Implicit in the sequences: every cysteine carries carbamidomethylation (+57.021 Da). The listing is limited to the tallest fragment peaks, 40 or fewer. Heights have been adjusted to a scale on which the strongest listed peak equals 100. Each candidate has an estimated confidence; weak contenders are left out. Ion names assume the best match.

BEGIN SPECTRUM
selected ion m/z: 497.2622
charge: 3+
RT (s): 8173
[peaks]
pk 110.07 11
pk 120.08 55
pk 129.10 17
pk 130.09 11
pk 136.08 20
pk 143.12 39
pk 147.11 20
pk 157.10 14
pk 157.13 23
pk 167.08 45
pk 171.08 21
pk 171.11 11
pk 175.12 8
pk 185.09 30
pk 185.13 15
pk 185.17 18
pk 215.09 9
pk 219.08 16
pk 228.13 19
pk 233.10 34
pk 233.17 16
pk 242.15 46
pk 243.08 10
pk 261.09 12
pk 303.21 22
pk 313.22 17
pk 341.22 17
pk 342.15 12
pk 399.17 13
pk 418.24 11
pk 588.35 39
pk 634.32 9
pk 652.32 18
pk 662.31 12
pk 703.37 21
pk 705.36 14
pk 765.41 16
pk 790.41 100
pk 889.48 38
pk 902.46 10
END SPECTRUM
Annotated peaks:
y1+ +K: 147.11
y2+ +R: 303.21
y3+ +D: 418.24
y5+ +GL: 588.35
y6+ +D: 703.37
y7+ +S: 790.41
y8+ +V: 889.48
b2+ +EM: 261.09
y1-H2O+: 129.10
y1-NH3+: 130.09
b2-H2O+: 243.08
b3-H2O+: 342.15
b4-H2O+: 399.17
a2+: 233.10
internal VGA: 228.13
internal GAL: 242.15
internal VGAL: 341.22
Sequences that fit:
1. EMVGALVSDGLDRK [secure]
Matched intensity: 50%; From protein: Chromodomain-helicase-DNA-binding protein 3 (CHD3, Q12873); Observed mass: 1488.765 Da; Order taken from the database: E1-M2, V3-L6, G10-L11

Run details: Sample organism: Homo sapiens. Sample conditions: strain: HEK293T; material: cells; method: Q Exactive, data-dependent MS/MS. Proteins were proteolysed with trypsin. The technique used to fragment the peptides was HCD.